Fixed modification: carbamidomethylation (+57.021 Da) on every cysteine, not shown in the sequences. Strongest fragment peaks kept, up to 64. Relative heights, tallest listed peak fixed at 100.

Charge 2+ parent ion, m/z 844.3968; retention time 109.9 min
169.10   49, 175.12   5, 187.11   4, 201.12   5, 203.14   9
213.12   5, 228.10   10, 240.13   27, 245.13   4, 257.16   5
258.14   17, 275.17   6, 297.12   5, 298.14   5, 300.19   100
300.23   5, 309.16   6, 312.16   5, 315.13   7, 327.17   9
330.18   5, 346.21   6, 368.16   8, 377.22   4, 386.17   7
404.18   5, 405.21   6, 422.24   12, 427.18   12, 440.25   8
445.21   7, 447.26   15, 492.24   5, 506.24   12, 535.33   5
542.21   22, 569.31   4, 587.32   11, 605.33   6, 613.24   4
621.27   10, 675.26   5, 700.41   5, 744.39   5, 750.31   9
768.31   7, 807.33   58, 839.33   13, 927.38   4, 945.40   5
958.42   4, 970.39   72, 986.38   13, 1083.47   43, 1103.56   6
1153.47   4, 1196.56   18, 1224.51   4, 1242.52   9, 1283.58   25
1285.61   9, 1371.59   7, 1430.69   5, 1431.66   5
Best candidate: GSLFSLLYGEDCAQK, probability 99%
Elemental formula: C74H114N18O25S
Calculated monoisotopic mass: 1686.7923 Da
Share of listed intensity explained: 45%
Cleavages seen: 11 of 14
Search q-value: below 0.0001
Order not shown by the fragments: G1-L3, Q14-K15
Annotation:
169.10   49 = n/a, 175.12   5 = n/a, 187.11   4 = n/a, 201.12   5 = int. SL, 203.14   9 = n/a
213.12   5 = n/a, 228.10   10 = n/a, 240.13   27 = b3-H2O+, 245.13   4 = n/a, 257.16   5 = y2-H2O+
258.14   17 = b3+, 275.17   6 = y2+, 297.12   5 = n/a, 298.14   5 = n/a, 300.19   100 = n/a
300.23   5 = n/a, 309.16   6 = n/a, 312.16   5 = n/a, 315.13   7 = n/a, 327.17   9 = n/a
330.18   5 = n/a, 346.21   6 = y3+, 368.16   8 = n/a, 377.22   4 = n/a, 386.17   7 = n/a
404.18   5 = n/a, 405.21   6 = b4+, 422.24   12 = n/a, 427.18   12 = n/a, 440.25   8 = n/a
445.21   7 = n/a, 447.26   15 = int. LLYG, 492.24   5 = b5+, 506.24   12 = y4+, 535.33   5 = n/a
542.21   22 = n/a, 569.31   4 = n/a, 587.32   11 = b6-H2O+, 605.33   6 = b6+, 613.24   4 = n/a
621.27   10 = y5+, 675.26   5 = n/a, 700.41   5 = b7-H2O+, 744.39   5 = n/a, 750.31   9 = y6+
768.31   7 = n/a, 807.33   58 = y7+, 839.33   13 = n/a, 927.38   4 = n/a, 945.40   5 = n/a
958.42   4 = n/a, 970.39   72 = y8+, 986.38   13 = n/a, 1083.47   43 = y9+, 1103.56   6 = n/a
1153.47   4 = n/a, 1196.56   18 = y10+, 1224.51   4 = n/a, 1242.52   9 = n/a, 1283.58   25 = y11+
1285.61   9 = n/a, 1371.59   7 = n/a, 1430.69   5 = n/a, 1431.66   5 = n/a

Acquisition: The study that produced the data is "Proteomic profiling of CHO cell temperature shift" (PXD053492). Sample from Cricetulus griseus. The study asks how lowering culture temperature changes the proteome of a monoclonal antibody-producing CHO-K1 cell line. Shake-flask cultures were grown at 37 °C, and after 48 h some flasks were shifted to 31 °C while the others stayed at 37 °C. Cells were sampled for label-free LC-MS/MS proteomics. Digestion of the proteins employed trypsin. Fragment spectra were generated by HCD and measured on Orbitrap Eclipse.